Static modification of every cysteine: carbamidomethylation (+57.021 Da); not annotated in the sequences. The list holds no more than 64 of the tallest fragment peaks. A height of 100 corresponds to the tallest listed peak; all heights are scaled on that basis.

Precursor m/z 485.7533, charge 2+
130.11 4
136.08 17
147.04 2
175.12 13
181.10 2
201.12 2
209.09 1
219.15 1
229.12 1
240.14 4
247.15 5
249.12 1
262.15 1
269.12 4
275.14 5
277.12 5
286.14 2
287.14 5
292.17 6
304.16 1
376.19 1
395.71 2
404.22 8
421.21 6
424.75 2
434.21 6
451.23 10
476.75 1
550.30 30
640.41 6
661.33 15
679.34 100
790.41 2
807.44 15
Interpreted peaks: y1 +R (175.12), y2 +E (304.16), y3 +F (451.23), y4 +V (550.30), y5 +E (679.34), y6 +K (807.44), y6^2 (404.22), b2 +YK (292.17), b3 +E (421.21), y2-NH3 (287.14), y3-NH3 (434.21), y5-H2O (661.33), y6-NH3 (790.41), y6-NH3^2 (395.71), b2-NH3 (275.14), parent-H2O^2 (476.75), EV-CO internal (201.12), VF-CO internal (219.15), EV internal (229.12), VF internal (247.15), FE-CO internal (249.12), FE internal (277.12), EVF internal (376.19), imm Y (136.08)
ID: YKEVFER, 99%
Chemical formula: C45H67N11O13
Calculated monoisotopic mass: 969.4920 Da
Precursor mass error: +0.1 ppm
Share of listed intensity explained: 91%
Backbone bonds with an ion: 6 of 6
Source protein: Nebulin (Neb, A0A571BF58)
Location: 6095-6101
Precursor neutral mass: 969.492 Da
Residues the ladder does not order: none

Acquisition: Sample: Mus musculus. Sample details: material: soleus muscle fiber sarcoplasm, laser-microdissected; extract: tryptic digest. Digestion of the proteins employed trypsin. Instrument: Q Exactive.